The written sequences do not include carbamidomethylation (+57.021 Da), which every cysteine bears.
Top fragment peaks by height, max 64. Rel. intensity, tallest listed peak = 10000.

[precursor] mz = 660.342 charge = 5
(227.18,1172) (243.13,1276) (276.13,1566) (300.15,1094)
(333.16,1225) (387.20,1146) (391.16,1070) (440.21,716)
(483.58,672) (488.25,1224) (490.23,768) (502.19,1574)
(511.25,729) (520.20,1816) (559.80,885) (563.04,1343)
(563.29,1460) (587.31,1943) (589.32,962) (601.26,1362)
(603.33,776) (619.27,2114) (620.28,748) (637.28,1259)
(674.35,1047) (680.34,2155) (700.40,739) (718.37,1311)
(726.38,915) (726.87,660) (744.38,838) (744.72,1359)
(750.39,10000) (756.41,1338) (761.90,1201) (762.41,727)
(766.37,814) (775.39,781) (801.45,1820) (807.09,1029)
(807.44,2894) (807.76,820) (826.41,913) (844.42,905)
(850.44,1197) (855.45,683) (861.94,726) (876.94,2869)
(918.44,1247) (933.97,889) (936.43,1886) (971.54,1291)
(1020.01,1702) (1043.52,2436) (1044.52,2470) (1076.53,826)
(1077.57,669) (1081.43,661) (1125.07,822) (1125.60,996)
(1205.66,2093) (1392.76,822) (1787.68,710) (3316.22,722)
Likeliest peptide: ESGYTVLEGLPLSTQGHHWPHGITIVTPDR
Confidence in the match: 90%
PTMs: none
Chemical formula: C148H225N41O45
Calculated monoisotopic mass: 3296.6578 Da
Backbone bonds with an ion: 14 of 29
Organism: Mus musculus
Stretches of unproven order: E1-V6, L7-E8, S13-Q15, G16-W19, P20-H21, G22-I23, P28-R30
Peaks accounted for:
750.39 y20 3+
876.94 b17-NH3 2+
680.34 y18 3+
619.27 b6-H2O
1205.66 y11
587.31 y5
936.43 b9
801.45 y7
520.20 b5-H2O
1020.01 y18 2+
756.41 y13-NH3 2+
971.54 y9
243.13 internal LE
637.28 b6
918.44 b9-H2O
488.25 y4
387.20 y3
300.15 internal LEG
807.09 y22 3+
1076.53 y19 2+
1125.07 y20 2+
603.33 y11 2+
700.40 y6
861.94 y15 2+

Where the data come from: Taxon: Mus musculus. Conditions of this sample: material: brain tryptic digest; dose: 100 ng peptide injected. The sample was digested using trypsin. Fragmentation was carried out by HCD, with Q Exactive as the instrument.